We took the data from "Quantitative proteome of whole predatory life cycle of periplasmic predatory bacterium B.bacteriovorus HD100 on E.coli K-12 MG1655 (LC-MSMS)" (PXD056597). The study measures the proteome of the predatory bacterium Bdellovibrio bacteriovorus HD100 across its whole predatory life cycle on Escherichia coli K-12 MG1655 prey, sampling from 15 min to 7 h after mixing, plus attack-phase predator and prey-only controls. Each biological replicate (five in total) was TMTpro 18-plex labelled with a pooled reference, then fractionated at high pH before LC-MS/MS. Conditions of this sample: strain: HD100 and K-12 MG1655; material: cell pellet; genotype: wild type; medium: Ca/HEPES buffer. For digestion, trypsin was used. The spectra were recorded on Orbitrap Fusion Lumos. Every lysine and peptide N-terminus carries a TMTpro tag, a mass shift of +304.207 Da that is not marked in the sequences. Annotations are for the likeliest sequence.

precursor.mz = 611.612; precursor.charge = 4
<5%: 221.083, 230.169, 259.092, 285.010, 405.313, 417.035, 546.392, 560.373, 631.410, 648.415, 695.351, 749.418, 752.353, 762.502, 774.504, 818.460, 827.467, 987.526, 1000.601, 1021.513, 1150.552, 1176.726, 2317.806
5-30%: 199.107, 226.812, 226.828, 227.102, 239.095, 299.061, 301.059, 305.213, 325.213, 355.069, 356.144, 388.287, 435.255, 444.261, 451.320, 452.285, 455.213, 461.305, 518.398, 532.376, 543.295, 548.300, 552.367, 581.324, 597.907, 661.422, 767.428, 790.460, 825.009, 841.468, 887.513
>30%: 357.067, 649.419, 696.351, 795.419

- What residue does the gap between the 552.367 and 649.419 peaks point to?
  The gap is 97.052, which matches proline (P), residue mass 97.053.

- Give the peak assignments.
  y1 +K 451.32
y2 +T 552.37
y3 +P 649.42
y3++ 325.21
y4 +I 762.50
y5++ +K 597.91
y9++ 825.01
b1 +F 452.29
b2 +E 581.32
b3 +D 696.35
b4 +V 795.42
b6 +PE 1021.51
b7 +E 1150.55
b9++ +VK 841.47
y3-H2O 631.41
a4 767.43
PT internal 199.11
PE internal 227.10
EE internal 259.09
PEE internal 356.14
VPEE internal 455.21
KI-CO internal 518.40
VK internal 532.38
KI internal 546.39
EVK internal 661.42
EVKI internal 774.50
EEVK internal 790.46
PEEVK internal 887.51
PEEVKI internal 1000.60
intact tag 305.21

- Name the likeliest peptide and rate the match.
  FEDVPEEVKIPTK [99%]

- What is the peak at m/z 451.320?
  The peak at m/z 451.320 comes from y1, that is, the last residue (K), charge 1+.

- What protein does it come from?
  Lipoprotein (Bd3118, Q6MIN5), residues 36 to 48.